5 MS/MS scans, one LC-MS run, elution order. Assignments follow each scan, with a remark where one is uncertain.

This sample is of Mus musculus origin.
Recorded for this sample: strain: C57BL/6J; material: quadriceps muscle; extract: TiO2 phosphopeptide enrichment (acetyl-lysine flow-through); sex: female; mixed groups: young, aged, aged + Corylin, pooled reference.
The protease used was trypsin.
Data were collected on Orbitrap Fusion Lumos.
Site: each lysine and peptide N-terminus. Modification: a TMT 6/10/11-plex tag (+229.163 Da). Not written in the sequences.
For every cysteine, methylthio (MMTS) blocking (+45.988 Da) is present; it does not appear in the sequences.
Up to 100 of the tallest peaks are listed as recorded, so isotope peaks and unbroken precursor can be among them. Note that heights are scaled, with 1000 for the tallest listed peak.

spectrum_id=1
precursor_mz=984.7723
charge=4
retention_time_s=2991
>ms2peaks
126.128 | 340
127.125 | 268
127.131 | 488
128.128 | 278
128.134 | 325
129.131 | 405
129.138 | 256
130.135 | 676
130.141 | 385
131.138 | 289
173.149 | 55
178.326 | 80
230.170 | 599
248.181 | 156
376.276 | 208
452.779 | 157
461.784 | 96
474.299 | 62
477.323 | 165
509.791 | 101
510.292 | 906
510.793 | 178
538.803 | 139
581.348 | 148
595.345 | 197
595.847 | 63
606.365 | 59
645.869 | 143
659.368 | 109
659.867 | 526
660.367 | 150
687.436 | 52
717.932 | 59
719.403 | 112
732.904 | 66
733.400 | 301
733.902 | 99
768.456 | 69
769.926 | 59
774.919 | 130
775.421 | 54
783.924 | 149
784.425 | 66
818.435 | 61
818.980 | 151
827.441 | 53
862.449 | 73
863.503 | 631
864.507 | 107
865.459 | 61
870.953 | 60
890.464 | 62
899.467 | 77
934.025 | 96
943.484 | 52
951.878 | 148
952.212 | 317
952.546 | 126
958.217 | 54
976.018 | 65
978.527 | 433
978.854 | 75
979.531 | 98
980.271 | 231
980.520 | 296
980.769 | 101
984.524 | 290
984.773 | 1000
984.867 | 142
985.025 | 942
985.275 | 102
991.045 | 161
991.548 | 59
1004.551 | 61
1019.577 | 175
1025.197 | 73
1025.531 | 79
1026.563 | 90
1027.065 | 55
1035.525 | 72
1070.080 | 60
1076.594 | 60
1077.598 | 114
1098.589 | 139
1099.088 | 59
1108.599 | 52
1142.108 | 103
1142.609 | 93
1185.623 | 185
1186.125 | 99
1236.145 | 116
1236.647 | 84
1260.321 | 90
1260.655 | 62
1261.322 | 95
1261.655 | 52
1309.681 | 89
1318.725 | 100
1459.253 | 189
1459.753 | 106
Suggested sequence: TKSEN(+0.98)GLEFTSSGSANTETTKVNGSLETK isolated at M+1 (good)
Annotation: prec^4 iso1 (984.773); prec^4 iso2 (985.025); b5^2 (510.292); tag reporter (130.135); y6 (863.503); cleaved tag (230.170); b8^2 (659.867); tag reporter (127.131); tag reporter (129.131); tag reporter (130.141); tag reporter (126.128); tag reporter (128.134); b9^2 (733.400); prec-17^4 iso1 (980.520); prec^4 (984.524); tag reporter (131.138); tag reporter (128.128); tag reporter (127.125); tag reporter (129.138); prec-17^4 (980.271); y1 (376.276); b7^2 (595.345); b5^2 iso1 (510.793); b5 (1019.577); y2 (477.323); b4^2 (452.779); b8^2 iso1 (660.367); b10^2 (783.924); b6^2 (538.803); b10-18^2 (774.919); b6 iso1 (1077.598); y6 iso1 (864.507); prec^4 iso3 (985.275); prec-17^4 iso2 (980.769); b8 (1318.725); b9^2 iso1 (733.902); b13^2 (899.467); b12-17^2 (862.449); b16^2 (1035.525); b10^2 iso1 (784.425); b7^2 iso1 (595.847); b13-18^2 (890.464); b11-18^2 (818.435); b12^2 (870.953); b6 (1076.594); y3 (606.365); b10-18^2 iso1 (775.421); b11^2 (827.441)

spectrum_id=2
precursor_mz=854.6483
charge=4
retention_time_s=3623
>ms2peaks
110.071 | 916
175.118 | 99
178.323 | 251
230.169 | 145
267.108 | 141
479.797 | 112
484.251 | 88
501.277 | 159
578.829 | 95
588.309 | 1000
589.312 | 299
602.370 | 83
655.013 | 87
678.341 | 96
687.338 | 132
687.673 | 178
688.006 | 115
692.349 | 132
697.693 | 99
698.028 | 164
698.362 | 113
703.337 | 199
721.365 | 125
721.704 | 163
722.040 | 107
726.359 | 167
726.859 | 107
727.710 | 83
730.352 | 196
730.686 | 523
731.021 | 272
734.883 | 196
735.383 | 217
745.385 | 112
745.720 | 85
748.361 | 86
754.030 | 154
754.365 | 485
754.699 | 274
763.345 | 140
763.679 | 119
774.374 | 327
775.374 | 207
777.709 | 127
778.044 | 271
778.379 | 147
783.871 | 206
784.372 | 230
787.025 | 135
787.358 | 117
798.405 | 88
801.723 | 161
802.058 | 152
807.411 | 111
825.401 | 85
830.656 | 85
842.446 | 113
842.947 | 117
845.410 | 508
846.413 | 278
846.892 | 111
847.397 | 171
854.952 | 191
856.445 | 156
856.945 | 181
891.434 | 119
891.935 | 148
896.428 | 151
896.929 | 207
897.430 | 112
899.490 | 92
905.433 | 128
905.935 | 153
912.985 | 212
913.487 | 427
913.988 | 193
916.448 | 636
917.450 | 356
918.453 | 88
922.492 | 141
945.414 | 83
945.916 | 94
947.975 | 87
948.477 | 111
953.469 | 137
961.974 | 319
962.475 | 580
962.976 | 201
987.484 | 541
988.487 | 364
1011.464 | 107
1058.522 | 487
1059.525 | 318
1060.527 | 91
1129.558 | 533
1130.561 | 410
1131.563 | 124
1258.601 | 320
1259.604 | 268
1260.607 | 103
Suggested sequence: TSLASLRS(+79.97)EQSN(+0.98)GS(+79.97)VLHEAAAAAADSPAGTR (good)
Annotation: y6 (588.309); H immonium (110.071); y10 (916.448); b16-98^2 iso1 (962.475); y11 (987.484); y13 (1129.558); y9 (845.410); y12 (1058.522); y13 iso1 (1130.561); y11 iso1 (988.487); y10 iso1 (917.450); y8 (774.374); y14 (1258.601); b16-98^2 (961.974); y12 iso1 (1059.525); y6 iso1 (589.312); y9 iso1 (846.413); y14 iso1 (1259.604); b12-18^2 iso1 (784.372); y8 iso1 (775.374); b12-18^2 (783.871); b16-98^2 iso2 (962.976); y7 (703.337); b11-18^2 (726.359); y5 (501.277); b15-98^2 iso1 (905.935); cleaved tag (230.169); int HE (267.108); b15-98^2 (905.433); y13 iso2 (1131.563); b7^2 (479.797); b11-18^2 iso1 (726.859); y14 iso2 (1260.607); y1 (175.118); b9-98^2 (578.829); b15-18^2 iso1 (945.916); y12 iso2 (1060.527); y10 iso2 (918.453); y5-17 (484.251); b4 (602.370); b15-18^2 (945.414)

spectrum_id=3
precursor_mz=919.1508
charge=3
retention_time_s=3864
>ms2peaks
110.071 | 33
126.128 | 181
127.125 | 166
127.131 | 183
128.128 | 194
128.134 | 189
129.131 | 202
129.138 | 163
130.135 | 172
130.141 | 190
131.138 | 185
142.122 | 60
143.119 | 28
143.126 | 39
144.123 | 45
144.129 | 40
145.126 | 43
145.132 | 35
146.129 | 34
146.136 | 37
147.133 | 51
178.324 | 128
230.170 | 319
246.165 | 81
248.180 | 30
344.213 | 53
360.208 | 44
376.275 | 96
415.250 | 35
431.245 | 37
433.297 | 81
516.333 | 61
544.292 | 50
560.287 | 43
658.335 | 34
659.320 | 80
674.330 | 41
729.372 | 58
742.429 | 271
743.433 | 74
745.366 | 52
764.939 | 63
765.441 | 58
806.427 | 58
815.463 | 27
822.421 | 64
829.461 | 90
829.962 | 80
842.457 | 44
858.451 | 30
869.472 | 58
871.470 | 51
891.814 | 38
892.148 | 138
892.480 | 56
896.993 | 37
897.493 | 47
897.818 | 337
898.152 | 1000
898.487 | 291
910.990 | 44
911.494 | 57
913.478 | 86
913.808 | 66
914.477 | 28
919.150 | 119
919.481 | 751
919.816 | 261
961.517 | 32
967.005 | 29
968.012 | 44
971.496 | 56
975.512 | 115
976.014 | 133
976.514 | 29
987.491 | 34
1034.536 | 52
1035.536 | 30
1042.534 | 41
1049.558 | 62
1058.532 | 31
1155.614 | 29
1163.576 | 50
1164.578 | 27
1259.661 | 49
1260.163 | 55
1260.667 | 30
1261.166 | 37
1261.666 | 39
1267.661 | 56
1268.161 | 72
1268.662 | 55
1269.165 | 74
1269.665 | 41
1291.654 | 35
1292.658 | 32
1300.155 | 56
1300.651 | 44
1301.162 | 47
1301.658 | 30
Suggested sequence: no peptide assigned

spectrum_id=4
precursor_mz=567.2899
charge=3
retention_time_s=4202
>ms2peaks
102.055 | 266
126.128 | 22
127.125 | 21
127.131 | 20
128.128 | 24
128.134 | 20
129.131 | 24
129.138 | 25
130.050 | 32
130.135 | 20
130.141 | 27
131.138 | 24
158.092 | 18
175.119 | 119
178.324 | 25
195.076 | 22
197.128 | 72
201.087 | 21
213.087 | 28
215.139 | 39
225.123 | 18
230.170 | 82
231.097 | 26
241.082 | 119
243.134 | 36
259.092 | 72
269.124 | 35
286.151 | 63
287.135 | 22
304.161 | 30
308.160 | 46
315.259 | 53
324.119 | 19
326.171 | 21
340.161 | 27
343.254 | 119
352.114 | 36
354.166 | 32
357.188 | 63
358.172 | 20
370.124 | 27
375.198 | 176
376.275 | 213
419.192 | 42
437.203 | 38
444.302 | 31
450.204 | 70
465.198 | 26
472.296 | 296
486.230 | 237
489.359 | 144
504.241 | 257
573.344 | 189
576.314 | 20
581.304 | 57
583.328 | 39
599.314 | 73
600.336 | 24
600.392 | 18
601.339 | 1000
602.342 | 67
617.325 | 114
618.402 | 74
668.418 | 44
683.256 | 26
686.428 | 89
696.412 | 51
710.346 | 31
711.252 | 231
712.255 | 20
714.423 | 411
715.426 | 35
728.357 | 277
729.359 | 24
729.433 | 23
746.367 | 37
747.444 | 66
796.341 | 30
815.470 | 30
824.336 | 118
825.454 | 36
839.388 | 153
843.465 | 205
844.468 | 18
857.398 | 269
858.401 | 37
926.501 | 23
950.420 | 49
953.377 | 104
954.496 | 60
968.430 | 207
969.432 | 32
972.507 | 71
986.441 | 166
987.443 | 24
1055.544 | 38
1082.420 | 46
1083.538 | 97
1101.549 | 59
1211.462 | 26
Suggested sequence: IEELEEEIE(-18.01)AER (tentative); or IEELEEELE(-18.01)AER (tentative)
The sequence fits with Ile and with Leu.
Annotation (first sequence): b3 (601.339); b4 (714.423); b2 (472.296); y6 (728.357); y7 (857.398); E immonium (102.055); y4 (486.230); y8-18 (968.430); b5 (843.465); a3 (573.344); y3 (375.198); y8 (986.441); y7-18 (839.388); int EE-18 (241.082); b1 (343.254); y1 (175.119); b7-18 (1083.538); a4 (686.428); cleaved tag (230.170); y5 (599.314); int IE(-18.01)-28 (197.128); int EE (259.092); b6 (972.507); b3 iso1 (602.342); y3-18 (357.188); y2-18 (286.151); b6-18 (954.496); b7 (1101.549); y5-18 (581.304); a1 (315.259); b4-18 (696.412); int EL-28 (215.139); b3-18 (583.328); y7 iso1 (858.401); int EL (243.134); b5-18 (825.454); b4 iso1 (715.426); int EIE(-18.01) (354.166); y8-18 iso1 (969.432); a2 (444.302); y6-18 (710.346); y2 (304.161); a5 (815.470); tag reporter (130.141); int EE-28 (231.097); tag reporter (129.138); y6 iso1 (729.359); y8 iso1 (987.443); tag reporter (131.138); tag reporter (129.131); tag reporter (128.128); y2-17 (287.135); tag reporter (126.128); tag reporter (127.125); int AE (201.087); y3-17 (358.172); tag reporter (130.135); tag reporter (128.134); tag reporter (127.131); b5 iso1 (844.468); int IE(-18.01) (225.123); y1-17 (158.092)

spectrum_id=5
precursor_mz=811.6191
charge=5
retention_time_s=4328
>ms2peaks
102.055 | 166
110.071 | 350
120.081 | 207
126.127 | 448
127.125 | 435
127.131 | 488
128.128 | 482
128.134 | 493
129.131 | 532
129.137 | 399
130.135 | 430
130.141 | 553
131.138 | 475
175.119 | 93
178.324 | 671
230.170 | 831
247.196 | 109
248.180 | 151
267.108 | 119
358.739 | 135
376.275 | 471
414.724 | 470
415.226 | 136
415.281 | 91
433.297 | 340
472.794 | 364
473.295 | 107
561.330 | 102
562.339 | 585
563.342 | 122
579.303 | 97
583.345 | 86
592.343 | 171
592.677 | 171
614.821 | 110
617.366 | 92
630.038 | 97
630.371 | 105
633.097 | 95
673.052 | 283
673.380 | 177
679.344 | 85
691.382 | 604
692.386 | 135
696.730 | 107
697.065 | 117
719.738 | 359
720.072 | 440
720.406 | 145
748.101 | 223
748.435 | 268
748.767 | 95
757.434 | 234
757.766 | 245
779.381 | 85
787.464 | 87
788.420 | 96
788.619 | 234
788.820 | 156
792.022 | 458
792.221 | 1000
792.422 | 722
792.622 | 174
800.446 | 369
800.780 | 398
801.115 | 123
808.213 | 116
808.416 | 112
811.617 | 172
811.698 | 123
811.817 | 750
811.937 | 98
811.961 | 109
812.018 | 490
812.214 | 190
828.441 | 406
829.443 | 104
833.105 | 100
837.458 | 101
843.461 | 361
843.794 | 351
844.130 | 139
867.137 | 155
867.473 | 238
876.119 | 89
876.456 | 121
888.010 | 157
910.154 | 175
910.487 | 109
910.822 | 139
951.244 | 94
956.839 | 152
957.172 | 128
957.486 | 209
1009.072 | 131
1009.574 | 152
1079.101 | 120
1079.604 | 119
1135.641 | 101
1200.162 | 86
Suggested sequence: KQ(+0.98)IDQEKS(+79.97)ELQASLEEAEASLEHEEGK isolated at M+1 (good)
Annotation: cleaved tag (230.170); y4 (691.382); y3 (562.339); tag reporter (130.141); tag reporter (129.131); tag reporter (128.134); tag reporter (127.131); tag reporter (128.128); tag reporter (131.138); y1 (376.275); y5^2 (414.724); tag reporter (126.127); tag reporter (127.125); tag reporter (130.135); y5 (828.441); tag reporter (129.137); b4^2 (472.794); H immonium (110.071); y2 (433.297); y6 (957.486); b6-18^2 (592.343); E immonium (102.055); y5^2 iso1 (415.226); b2^2 (358.739); y4 iso1 (692.386); y3 iso1 (563.342); y9^2 (614.821); b4^2 iso1 (473.295); y5 iso1 (829.443); y8^2 (579.303); b3^2 (415.281); y10^2 (679.344); y12^2 (779.381)